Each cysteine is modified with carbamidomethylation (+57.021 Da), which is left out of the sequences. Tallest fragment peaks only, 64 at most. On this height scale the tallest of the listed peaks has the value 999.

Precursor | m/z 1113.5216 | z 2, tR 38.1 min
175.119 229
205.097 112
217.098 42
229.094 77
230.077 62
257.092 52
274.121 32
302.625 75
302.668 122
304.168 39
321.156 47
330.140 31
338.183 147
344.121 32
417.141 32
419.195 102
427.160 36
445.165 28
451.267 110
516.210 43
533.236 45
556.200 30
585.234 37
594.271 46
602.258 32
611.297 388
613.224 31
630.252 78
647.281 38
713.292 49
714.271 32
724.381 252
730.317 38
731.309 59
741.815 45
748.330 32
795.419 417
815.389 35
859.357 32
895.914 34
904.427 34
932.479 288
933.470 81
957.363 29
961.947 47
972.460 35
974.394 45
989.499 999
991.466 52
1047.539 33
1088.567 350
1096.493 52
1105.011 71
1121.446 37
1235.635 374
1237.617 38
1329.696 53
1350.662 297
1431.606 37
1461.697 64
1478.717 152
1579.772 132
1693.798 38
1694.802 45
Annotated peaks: 175.119 is y1 +R; 338.183 is y2 +Y; 451.267 is y3 +L; 611.297 is y4 +C; 724.381 is y5 +I; 795.419 is y6 +A; 932.479 is y7 +H; 989.499 is y8 +G; 1088.567 is y9 +V; 1235.635 is y10 +F; 1350.662 is y11 +D; 1478.717 is y12 +Q; 1579.772 is y13 +T; 904.427 is y15^2 +NN; 961.947 is y16^2 +D; 205.097 is b2 +FG; 304.168 is b3 +V; 419.195 is b4 +D; 533.236 is b5 +N; 647.281 is b6 +N; 748.330 is b7 +T; 321.156 is y2-NH3; 594.271 is y4-NH3; 1461.697 is y12-NH3; 895.914 is y15-NH3^2; 516.210 is b5-NH3; 630.252 is b6-NH3; 730.317 is b7-H2O; 859.357 is b8-NH3; 974.394 is b9-NH3; 1121.446 is b10-NH3; 1105.011 is precursor-NH3^2; 229.094 is internal NN; 230.077 is internal DN; 274.121 is internal IC; 330.140 is internal NNT; 344.121 is internal DNN; 445.165 is internal DNNT
Peptide call: FGVDNNTQDFVGHAICLYR
Chance of being right: 0.99
Mods: only the fixed ones; Elemental formula: C98H144N28O30S; Error: -1.7 ppm; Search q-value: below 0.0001; Source protein: Rab GDP dissociation inhibitor (EmuJ_000767200, A0A068YD19); Protein's organism: Echinococcus multilocularis; Residues whose order the peaks leave open: F1-G2

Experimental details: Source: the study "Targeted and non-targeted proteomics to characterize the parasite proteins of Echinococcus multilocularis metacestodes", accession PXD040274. The origin of the sample is Echinococcus multilocularis. The study characterises the proteome of in vitro grown Echinococcus multilocularis metacestodes, comparing vesicle tissue, vesicle fluid and conditioned culture medium, plus vesicle fluid from infected mice, and uses targeted proteomics to follow uptake of HA-tagged antigen B subunits. The digest was prepared with trypsin. Ions fragmented via HCD.